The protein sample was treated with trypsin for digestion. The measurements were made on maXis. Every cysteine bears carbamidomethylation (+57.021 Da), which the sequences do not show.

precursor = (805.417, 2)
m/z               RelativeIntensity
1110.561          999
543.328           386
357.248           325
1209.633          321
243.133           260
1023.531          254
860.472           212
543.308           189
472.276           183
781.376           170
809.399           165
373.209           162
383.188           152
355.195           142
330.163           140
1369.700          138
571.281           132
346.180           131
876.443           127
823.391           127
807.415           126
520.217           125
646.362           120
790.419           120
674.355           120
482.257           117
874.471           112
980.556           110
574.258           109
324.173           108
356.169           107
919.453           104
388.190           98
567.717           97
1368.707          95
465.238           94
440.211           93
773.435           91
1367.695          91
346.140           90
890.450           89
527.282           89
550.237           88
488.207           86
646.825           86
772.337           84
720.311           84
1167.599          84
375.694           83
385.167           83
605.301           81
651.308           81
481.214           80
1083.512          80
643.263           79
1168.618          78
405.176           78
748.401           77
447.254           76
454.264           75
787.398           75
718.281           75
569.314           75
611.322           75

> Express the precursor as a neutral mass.
M = (m/z − 1.00728) × 2 = 1608.819 Da.

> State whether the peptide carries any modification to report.
No modifications to list.

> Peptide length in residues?
Number of residues: 14.

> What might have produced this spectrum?
LESAVSYSVMWPIK
ID confidence: confident, 99%
Other contenders: n/a

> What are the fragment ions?
243.133 b(2); 330.163 b(3); 357.248 y(3); 383.188 b(4)-H2O; 482.257 b(5)-H2O; 543.328 y(4); 773.435 y(6); 860.472 y(7); 1023.531 y(8); 1110.561 y(9); 1209.633 y(10); 1367.695 y(12); 1368.707 y(12) M+1; 1369.700 y(12) M+2

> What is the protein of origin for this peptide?
Uncharacterized protein T5M16.14 (T5M16.14, Q9CAQ1), residues 453 to 466; it is shared, with other genes numbering 4.

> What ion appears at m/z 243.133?
The peak at m/z 243.133 is the ion b(2), which here means the first 2 residues (LE), charge 1+.

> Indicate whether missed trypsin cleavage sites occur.
The peptide contains none.

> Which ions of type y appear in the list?
y3, y4, y6, y7, y8, y9, y10 and y12.